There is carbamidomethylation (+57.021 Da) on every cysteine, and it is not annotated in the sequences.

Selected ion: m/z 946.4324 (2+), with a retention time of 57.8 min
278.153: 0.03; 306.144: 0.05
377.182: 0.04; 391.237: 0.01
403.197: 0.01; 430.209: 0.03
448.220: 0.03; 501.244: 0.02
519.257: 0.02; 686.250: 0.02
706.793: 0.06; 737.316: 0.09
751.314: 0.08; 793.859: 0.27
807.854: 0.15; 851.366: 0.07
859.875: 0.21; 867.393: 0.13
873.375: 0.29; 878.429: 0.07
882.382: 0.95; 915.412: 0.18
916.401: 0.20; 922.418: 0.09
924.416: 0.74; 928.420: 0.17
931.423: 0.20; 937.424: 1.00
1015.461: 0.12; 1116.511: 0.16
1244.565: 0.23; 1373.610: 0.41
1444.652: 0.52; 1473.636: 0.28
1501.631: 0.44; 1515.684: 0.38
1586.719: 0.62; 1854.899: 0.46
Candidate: none found
Neutral mass: 1890.850 Da

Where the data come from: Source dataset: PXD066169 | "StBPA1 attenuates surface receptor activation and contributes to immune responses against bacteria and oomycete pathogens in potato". Source species: Solanum tuberosum. The study examines how the potato immune regulator StBPA1 controls pattern-recognition receptor signalling and resistance to bacterial wilt and late blight. This run is an in vitro kinase assay in which recombinant GST-StBPA was incubated with the MBP-StBAK1 kinase domain, and phosphorylation sites on StBPA were mapped by LC-MS/MS. The sample: material: recombinant protein (GST-StBPA) in vitro kinase reaction; treatment: MBP-StBAK1 kinase domain. Protein cleavage by trypsin. Instrument for these spectra: Q Exactive.